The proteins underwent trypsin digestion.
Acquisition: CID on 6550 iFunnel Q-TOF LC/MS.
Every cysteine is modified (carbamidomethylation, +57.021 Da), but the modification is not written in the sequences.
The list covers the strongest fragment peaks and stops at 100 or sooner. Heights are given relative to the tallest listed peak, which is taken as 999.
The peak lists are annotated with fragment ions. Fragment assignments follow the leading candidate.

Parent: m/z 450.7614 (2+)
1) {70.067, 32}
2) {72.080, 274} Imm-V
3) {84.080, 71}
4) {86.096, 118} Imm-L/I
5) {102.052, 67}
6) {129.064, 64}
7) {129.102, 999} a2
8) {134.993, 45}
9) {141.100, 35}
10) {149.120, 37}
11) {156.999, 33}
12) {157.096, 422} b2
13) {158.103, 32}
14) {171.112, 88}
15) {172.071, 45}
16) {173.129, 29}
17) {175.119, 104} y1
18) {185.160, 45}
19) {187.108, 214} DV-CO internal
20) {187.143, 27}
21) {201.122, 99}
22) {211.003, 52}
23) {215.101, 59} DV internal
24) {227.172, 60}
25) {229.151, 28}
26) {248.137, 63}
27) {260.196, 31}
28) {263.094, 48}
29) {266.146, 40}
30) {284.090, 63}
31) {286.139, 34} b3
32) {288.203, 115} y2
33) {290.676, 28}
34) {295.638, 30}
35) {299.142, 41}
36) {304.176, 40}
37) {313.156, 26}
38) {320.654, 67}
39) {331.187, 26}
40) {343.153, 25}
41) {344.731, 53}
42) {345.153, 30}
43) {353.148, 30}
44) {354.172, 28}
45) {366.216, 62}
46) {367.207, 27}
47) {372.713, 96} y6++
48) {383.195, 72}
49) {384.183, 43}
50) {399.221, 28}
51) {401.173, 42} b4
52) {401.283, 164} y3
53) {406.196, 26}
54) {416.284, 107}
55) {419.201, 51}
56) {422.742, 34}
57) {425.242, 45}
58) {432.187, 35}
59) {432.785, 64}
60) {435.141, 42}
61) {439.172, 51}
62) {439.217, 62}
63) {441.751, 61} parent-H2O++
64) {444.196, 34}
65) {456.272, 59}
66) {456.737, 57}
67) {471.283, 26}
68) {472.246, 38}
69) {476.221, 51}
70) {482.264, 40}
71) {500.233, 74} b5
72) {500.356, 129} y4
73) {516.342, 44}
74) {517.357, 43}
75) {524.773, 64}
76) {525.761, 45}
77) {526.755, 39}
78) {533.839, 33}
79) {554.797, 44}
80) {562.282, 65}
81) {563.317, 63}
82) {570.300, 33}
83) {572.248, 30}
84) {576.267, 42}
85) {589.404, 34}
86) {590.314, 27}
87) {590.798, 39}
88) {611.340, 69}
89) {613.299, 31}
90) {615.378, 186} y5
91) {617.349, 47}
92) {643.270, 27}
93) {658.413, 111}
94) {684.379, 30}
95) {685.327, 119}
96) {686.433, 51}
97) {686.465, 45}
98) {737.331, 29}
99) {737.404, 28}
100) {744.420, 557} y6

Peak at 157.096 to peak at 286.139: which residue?
Spacing 129.043 -> glutamate (E), residue mass 129.043.

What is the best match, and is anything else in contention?
GVEDVLLR - confident

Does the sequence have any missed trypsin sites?
Missed sites: 0.